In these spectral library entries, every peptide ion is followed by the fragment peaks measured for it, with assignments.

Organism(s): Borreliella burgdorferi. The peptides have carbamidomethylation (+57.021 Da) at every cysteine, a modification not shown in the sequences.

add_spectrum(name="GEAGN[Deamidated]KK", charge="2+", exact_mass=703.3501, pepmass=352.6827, peaks=[(70.065,0.07),(72.081,0.06),(74.060,0.03),(84.045,0.22,"E-H2O immonium"),(84.081,0.60,"K-NH3 immonium"),(86.097,0.19),(88.040,0.02),(96.045,0.06),(101.071,0.25),(101.108,0.07,"K immonium"),(102.055,0.27,"E immonium"),(110.071,0.05),(112.087,0.02),(113.071,0.03),(114.055,0.03),(120.081,0.17),(124.040,0.16),(129.066,0.05),(129.102,1.00,"y1-H2O"),(130.050,0.04),(130.086,0.22,"y1-NH3"),(136.076,0.03),(141.066,0.76),(141.103,0.02),(142.050,0.06),(147.113,0.35,"y1"),(155.082,0.02),(155.118,0.02),(159.077,0.98,"a2"),(169.061,0.02,"b2-H2O"),(170.045,0.03),(173.129,0.13),(175.119,0.07),(178.211,0.03),(181.061,0.02),(187.072,0.36,"b2"),(195.077,0.03),(198.088,0.04),(199.072,0.02),(204.098,0.02),(209.093,0.03),(212.103,0.03),(213.087,0.02),(216.098,0.02),(224.140,0.02),(226.083,0.13),(226.119,0.14),(227.067,0.08),(240.098,0.08,"b3-H2O"),(242.132,0.02),(244.093,0.17,"int. AGN[Deamidated]"),(244.130,0.09),(250.646,0.03),(251.137,0.11,"y5-NH3++"),(252.135,0.04),(257.198,0.11,"y2-H2O"),(258.182,0.08,"y2-NH3"),(259.651,0.02,"y5++"),(262.140,0.03),(270.182,0.02),(275.208,0.57,"y2"),(279.144,0.02),(297.120,0.02,"b4-H2O"),(297.648,0.03),(303.180,0.02),(306.654,0.10),(315.131,0.03,"b4"),(315.167,0.29,"y6-H2O++"),(324.171,0.02,"y6++"),(336.168,0.02),(337.151,0.08),(338.099,0.06),(342.694,0.05),(344.170,0.02,"p-NH3++"),(355.125,0.04),(355.162,0.03),(365.186,0.02),(372.188,0.07,"int. AGN[Deamidated]K"),(372.225,0.03,"y3-H2O"),(373.172,0.07),(385.232,0.03),(390.236,0.16,"y3"),(393.218,0.03),(412.147,0.02,"b5-H2O"),(415.711,0.02),(430.157,0.03,"b5"),(448.184,0.02),(482.274,0.04),(483.258,0.07),(500.284,0.23),(501.231,0.04),(501.268,0.40,"y5-NH3"),(518.294,0.24,"y5"),(519.251,0.02),(557.279,0.03),(576.264,0.06),(612.299,0.02),(629.327,0.03,"y6-H2O"),(647.337,0.02,"y6"),(684.377,0.02)])
Est. probability: 0.99

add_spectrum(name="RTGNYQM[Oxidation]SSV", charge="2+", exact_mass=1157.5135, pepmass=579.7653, peaks=[(84.045,0.04,"Q-NH3 immonium"),(84.081,0.11),(86.097,0.05),(101.071,0.04,"Q immonium"),(102.055,0.03),(114.066,0.11),(118.086,0.12,"y1"),(129.066,0.08),(129.102,0.25),(130.086,0.10),(136.076,0.39,"Y immonium"),(143.118,0.03),(147.076,0.08,"int. SS-CO"),(147.113,0.18),(153.066,0.03),(157.061,0.06,"int. SS-H2O"),(159.113,0.09),(166.097,0.03),(171.076,0.03),(175.071,0.14,"int. SS"),(181.097,0.04),(187.108,0.04,"y2-H2O"),(205.118,0.23,"y2"),(217.064,0.09,"int. M[Oxidation]S-H2O"),(226.119,0.04),(235.074,0.13,"int. M[Oxidation]S"),(256.129,0.10),(258.157,0.03,"b2"),(274.138,0.05,"y3-H2O"),(276.101,0.05,"int. QM[Oxidation]"),(282.648,0.07),(292.131,0.05,"int. YQ"),(292.151,0.05,"y3"),(296.646,0.12,"b5++"),(304.097,0.06),(305.160,0.11),(310.176,0.05),(315.178,0.03,"b3"),(328.095,0.04),(347.137,0.03),(351.671,0.04,"b6-H2O++"),(352.163,0.10,"b6-NH3++"),(360.675,0.15,"b6++"),(379.684,0.04),(397.210,0.05),(401.187,0.03),(402.194,0.13),(414.686,0.03),(421.176,0.04,"y4-H2O"),(425.188,0.06,"b7-H2O++"),(425.682,0.07,"b7-NH3++"),(428.191,0.03),(429.221,0.33,"b4"),(431.713,0.04),(434.193,0.24,"b7++"),(460.190,0.03),(462.705,0.03),(468.705,0.08,"b8-H2O++"),(480.218,0.03),(480.719,0.04),(489.711,0.03),(503.713,0.03),(539.255,0.03),(548.270,0.06),(552.330,0.03),(564.290,0.19,"a5"),(592.284,0.36,"b5"),(609.312,0.11),(647.341,0.03),(660.312,0.05),(692.349,0.21,"a6"),(703.316,0.07,"b6-NH3"),(720.344,1.00,"b6"),(743.349,0.03),(761.357,0.04),(762.363,0.05),(775.386,0.29),(803.381,0.15,"b7-CH4SO"),(804.374,0.07,"b7-CH4SO 13C"),(820.393,0.05),(821.393,0.11),(830.380,0.07),(848.390,0.13),(850.352,0.05,"b7-NH3"),(862.418,0.12),(867.379,0.35,"b7"),(890.413,0.10,"b8-CH4SO"),(891.405,0.03,"b8-CH4SO 13C"),(926.417,0.14,"a8"),(936.403,0.10,"b8-H2O"),(947.448,0.05),(949.452,0.06),(954.413,0.19,"b8"),(977.450,0.05,"b9-CH4SO"),(983.453,0.06),(1011.452,0.03),(1013.449,0.06,"a9"),(1023.434,0.08,"b9-H2O"),(1041.445,0.09,"b9"),(1044.503,0.04)])
Est. probability: 0.99

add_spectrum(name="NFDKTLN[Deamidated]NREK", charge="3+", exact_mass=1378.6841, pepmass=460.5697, peaks=[(101.071,0.09),(102.055,0.11,"E immonium"),(110.071,0.18),(120.081,0.48,"F immonium"),(127.087,0.09),(129.066,0.05),(129.098,0.07),(129.102,1.00,"y1-H2O"),(130.086,0.22,"y1-NH3"),(132.066,0.12),(133.043,0.05),(136.076,0.39),(143.118,0.37),(147.113,0.34,"y1"),(155.082,0.05),(157.134,0.07),(159.076,0.05),(167.056,0.06),(171.113,0.18),(173.129,0.08),(175.119,0.12),(177.102,0.05),(178.209,0.25),(185.128,0.09),(195.077,0.05),(201.087,0.06),(206.184,0.06),(212.139,0.05),(213.087,0.06),(220.683,0.05),(225.044,0.07),(226.118,0.14),(226.155,0.06),(230.150,0.05),(231.218,0.06),(233.165,0.11),(234.124,0.19,"a2"),(240.097,0.05),(240.135,0.07),(244.129,0.09),(244.166,0.15),(249.160,0.21),(258.145,0.11,"y2-H2O"),(260.197,0.06),(273.654,0.14,"y4++"),(275.208,0.06),(276.155,0.09,"y2"),(289.134,0.12),(289.161,0.05),(303.178,0.05),(319.157,0.12),(322.652,0.06,"y5-NH3++"),(331.169,0.09,"y5++"),(333.088,0.12),(354.675,0.16),(362.505,0.06),(403.208,0.07),(410.856,0.05),(412.887,0.07),(418.206,0.10),(422.556,0.06,"y10+++"),(425.885,0.05),(426.222,0.11),(434.237,0.09),(438.233,0.10,"y7++"),(452.210,0.06),(455.587,0.06),(475.301,0.09),(477.743,0.06),(502.234,0.07),(502.279,0.11,"y8++"),(510.279,0.08),(546.300,0.34,"y4"),(550.791,0.09,"y9-H2O++"),(559.795,0.28,"y9++"),(562.332,0.34),(619.312,0.07),(624.328,0.09,"y10-H2O++"),(627.265,0.12),(633.328,0.10,"y10++"),(637.306,0.15),(638.319,0.07),(644.293,0.29),(660.369,0.20),(661.327,0.43,"y5"),(661.381,0.06),(675.413,0.07),(684.358,0.11),(708.343,0.38),(730.344,0.08),(748.357,0.16),(755.395,0.09),(757.377,0.13,"y6-NH3"),(774.410,0.18,"y6"),(793.428,0.07),(801.382,0.05),(806.370,0.06),(807.437,0.09),(819.392,0.26),(875.459,0.23,"y7")])
Est. probability: 0.98

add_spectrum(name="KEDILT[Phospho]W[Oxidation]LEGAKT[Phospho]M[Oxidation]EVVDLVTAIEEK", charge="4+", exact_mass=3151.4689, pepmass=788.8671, peaks=[(110.071,0.03),(120.081,0.06),(129.102,0.04,"y1-H2O"),(136.076,0.07),(147.113,0.03,"y1"),(157.097,0.29),(175.119,0.04),(178.213,0.06),(183.113,0.05),(197.129,0.08),(201.124,0.13),(205.101,0.68),(215.103,0.03),(215.139,0.22),(225.124,0.08),(229.119,0.13),(230.078,0.04),(233.096,0.54),(243.135,0.06),(258.145,0.04,"b2"),(261.091,0.05),(276.156,0.08,"y2"),(312.157,0.05),(314.172,0.03,"int. VVD"),(322.188,0.03),(328.188,0.06,"int. EVV"),(330.167,0.05),(334.144,0.03),(340.151,0.12,"int. EDI-H2O"),(344.128,0.04),(352.199,0.05),(358.162,0.09,"int. EDI"),(360.160,0.06),(362.139,0.82),(387.188,0.11,"y3-H2O"),(405.199,0.14,"y3"),(411.224,0.04),(425.240,0.03),(427.255,0.03,"int. VVDL"),(433.213,0.09),(443.194,0.03),(459.234,0.03),(461.208,0.40),(482.262,0.08),(500.273,0.05,"y4-H2O"),(508.289,0.06),(518.283,0.13,"y4"),(532.280,0.03),(536.274,0.04),(542.268,0.04),(544.324,0.03),(554.284,0.04),(556.298,0.03),(560.275,0.04),(581.331,0.03,"b5-H2O"),(589.321,0.18,"y5"),(599.342,0.04,"b5"),(613.356,0.04),(660.353,0.05),(675.304,0.05),(675.411,0.03),(690.369,0.41,"y6"),(712.428,0.03),(738.390,0.03),(756.957,0.06),(766.384,0.04),(770.380,0.03),(778.422,0.05),(780.406,0.05),(796.447,0.03),(804.466,0.04),(848.907,0.04),(849.414,0.04),(861.476,0.07),(869.447,0.03),(879.468,0.09),(896.995,0.11),(902.521,0.23,"y8"),(918.516,0.07),(922.446,0.03),(947.521,0.13),(970.501,0.03),(1004.064,0.05),(1015.570,0.73),(1017.551,0.91,"y9"),(1020.658,0.11),(1044.509,0.05),(1061.575,0.12),(1069.562,0.04),(1098.600,0.03,"y10-H2O"),(1107.590,0.04),(1116.616,1.00,"y10"),(1128.652,0.11),(1215.534,0.03),(1215.685,0.38,"y11"),(1265.711,0.08),(1326.717,0.05,"y12-H2O"),(1344.726,0.45,"y12"),(1366.759,0.07),(1367.763,0.08)])
Est. probability: 0.90